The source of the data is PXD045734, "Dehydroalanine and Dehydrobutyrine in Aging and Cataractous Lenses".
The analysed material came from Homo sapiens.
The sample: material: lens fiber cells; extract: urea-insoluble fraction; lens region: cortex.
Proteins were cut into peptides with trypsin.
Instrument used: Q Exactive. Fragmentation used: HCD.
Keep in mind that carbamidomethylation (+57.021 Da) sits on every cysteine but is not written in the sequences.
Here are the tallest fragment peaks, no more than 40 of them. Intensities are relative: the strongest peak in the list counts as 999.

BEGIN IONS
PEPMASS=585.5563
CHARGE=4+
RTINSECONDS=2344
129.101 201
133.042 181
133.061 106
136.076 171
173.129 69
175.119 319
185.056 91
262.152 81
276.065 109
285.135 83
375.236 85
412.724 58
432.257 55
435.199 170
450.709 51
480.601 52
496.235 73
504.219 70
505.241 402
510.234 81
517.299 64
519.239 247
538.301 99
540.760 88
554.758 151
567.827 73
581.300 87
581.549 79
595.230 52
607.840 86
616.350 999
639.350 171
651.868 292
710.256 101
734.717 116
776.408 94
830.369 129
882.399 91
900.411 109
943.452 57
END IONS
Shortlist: {"HFREWGSHAPTFQVQSIRR": "90%"}
Modified residues: none
Elemental formula: C105H155N35O27
Monoisotopic mass: 2338.1832 Da
Error: +5.5 ppm
Share of listed intensity explained: 52%
Source protein: Beta-crystallin A4 (CRYBA4, P53673)
Protein positions: 175-193
Taxon: Homo sapiens
Stretches of unproven order: R3-S7, F12-R18
Fragment assignments: y_1 (175.119) | b_2 (285.135) | b_7++ (450.709) | y_12+++ (480.601) | b_8-H2O++ (510.234) | y_8++ (517.299) | b_8++ (519.239) | b_9++ (554.758) | y_9++ (567.827) | p-NH3++++ (581.300) | p-NH3++++ isotope (581.549) | y_10-NH3++ (607.840) | y_10++ (616.350) | y_11++ (651.868) | y_18+++ (734.717) | b_7-H2O (882.399) | b_7 (900.411)